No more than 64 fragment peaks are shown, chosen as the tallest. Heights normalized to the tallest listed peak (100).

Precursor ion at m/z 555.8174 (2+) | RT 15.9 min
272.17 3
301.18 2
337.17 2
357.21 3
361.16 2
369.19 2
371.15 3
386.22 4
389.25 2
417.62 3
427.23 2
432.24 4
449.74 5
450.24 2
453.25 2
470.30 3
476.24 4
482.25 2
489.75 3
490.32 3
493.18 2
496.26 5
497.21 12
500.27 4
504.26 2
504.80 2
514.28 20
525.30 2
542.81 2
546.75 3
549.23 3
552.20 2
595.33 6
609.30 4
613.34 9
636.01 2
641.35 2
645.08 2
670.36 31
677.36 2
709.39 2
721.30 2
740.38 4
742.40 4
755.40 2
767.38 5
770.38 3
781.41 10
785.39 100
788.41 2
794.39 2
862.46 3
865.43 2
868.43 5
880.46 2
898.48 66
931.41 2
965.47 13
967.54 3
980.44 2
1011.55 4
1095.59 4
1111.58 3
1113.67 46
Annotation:
272.17  y2 +PR
386.22  y3 +N
514.28  y4 +Q
613.34  y5 +V
670.36  y6 +G
785.39  y7 +D
898.48  y8 +L
449.74  y8 2+
1011.55  y9 +L
369.19  y3-NH3
496.26  y4-H2O
767.38  y7-H2O
880.46  y8-H2O
Leading candidate: VLLDGVQNPR - secure, 99%
Chemical formula: C48H83N15O15
Bond coverage: 8 of 9
Protein's organism: Homo sapiens
Precursor neutral mass: 1109.620 Da
Residues whose order the peaks leave open: P9-R10

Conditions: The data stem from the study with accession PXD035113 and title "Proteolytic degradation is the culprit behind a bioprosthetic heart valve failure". Organism: Homo sapiens. Proteins were cut into peptides with trypsin. Acquired on maXis.